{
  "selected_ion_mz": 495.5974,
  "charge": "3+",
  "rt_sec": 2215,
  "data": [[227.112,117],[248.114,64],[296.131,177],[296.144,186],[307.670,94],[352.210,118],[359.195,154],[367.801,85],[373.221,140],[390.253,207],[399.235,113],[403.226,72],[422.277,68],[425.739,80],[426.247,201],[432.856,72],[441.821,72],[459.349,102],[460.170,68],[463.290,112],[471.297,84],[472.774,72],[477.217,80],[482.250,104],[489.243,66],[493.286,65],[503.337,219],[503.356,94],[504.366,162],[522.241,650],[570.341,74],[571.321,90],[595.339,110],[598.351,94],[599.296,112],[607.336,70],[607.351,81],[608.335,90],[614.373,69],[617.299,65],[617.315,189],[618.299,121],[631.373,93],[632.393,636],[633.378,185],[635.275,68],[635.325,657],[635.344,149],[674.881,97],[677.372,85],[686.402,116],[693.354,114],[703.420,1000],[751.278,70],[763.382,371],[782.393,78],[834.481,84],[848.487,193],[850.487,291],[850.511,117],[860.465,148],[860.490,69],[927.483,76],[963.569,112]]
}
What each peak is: 390.253 -> y3 +SKR, 503.337 -> y4 +L, 703.420 -> y6 +AE, 352.210 -> y6++, 850.487 -> y7 +F, 425.739 -> y7++, 963.569 -> y8 +L, 595.339 -> y10++ +PE, 296.131 -> b3 +HSA, 522.241 -> b5 +PE, 635.325 -> b6 +L, 782.393 -> b7 +F, 373.221 -> y3-NH3, 614.373 -> y5-H2O, 686.402 -> y6-NH3, 617.299 -> b6-H2O
Putative peptide: HSAPELFAELSKR, probability 99%
Modified residues: none | Backbone bonds with an ion: 6 of 12 | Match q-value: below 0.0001 | Observed mass: 1483.770 Da

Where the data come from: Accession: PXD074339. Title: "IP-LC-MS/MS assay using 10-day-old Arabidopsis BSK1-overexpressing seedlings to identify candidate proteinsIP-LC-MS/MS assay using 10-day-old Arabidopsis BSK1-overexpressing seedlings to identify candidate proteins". The specimen is from Arabidopsis thaliana. The protease used was trypsin. Peptides were fragmented with CID and the spectra were recorded on timsTOF Pro.